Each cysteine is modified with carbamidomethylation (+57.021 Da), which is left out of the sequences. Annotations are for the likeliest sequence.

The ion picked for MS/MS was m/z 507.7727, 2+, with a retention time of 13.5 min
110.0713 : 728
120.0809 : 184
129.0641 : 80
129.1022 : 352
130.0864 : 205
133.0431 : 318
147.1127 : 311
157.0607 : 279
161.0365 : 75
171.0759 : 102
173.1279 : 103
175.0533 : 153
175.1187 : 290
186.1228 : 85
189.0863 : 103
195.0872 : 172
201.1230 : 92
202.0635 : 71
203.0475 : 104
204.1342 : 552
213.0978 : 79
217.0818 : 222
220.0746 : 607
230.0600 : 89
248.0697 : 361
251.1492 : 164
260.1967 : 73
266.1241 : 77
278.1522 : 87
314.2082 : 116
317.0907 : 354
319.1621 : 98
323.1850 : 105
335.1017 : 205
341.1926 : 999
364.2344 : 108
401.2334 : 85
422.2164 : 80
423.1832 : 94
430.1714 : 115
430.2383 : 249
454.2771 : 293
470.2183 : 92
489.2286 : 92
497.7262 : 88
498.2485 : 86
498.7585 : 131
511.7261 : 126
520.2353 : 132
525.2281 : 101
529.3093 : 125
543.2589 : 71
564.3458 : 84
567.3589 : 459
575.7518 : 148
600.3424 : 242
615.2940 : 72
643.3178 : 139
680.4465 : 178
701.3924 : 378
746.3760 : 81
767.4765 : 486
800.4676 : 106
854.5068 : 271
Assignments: 147.1127 y1 +K, 204.1342 y2 +G, 341.1926 y3 +H, 454.2771 y4 +I, 567.3589 y5 +L, 680.4465 y6 +I, 767.4765 y7 +S, 854.5068 y8 +S, 248.0697 b2 +CS, 335.1017 b3 +S, 129.1022 y1-H2O, 130.0864 y1-NH3, 186.1228 y2-H2O, 323.1850 y3-H2O, 230.0600 b2-H2O, 317.0907 b3-H2O, 430.1714 b4-H2O, 543.2589 b5-H2O, 133.0431 a1, 220.0746 a2, 173.1279 int SI-CO, 195.0872 int HG, 201.1230 int SI, 251.1492 int IH, 314.2082 int SIL, 364.2344 int LIH, 110.0713 imm. H
Ranking:
* CSSILIHGK: high, 99%
Molecular formula: C43H75N13O13S
Precursor error: -1.9 ppm
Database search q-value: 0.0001
Species: Bos taurus
Observed mass: 1013.531 Da
Stretches of unproven order: none

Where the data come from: Sample organism: Bos taurus. Experimental condition: strain: Holstein; material: rumen epithelium. The digesting enzyme was trypsin. How were the spectra acquired? On Q Exactive HF, using HCD.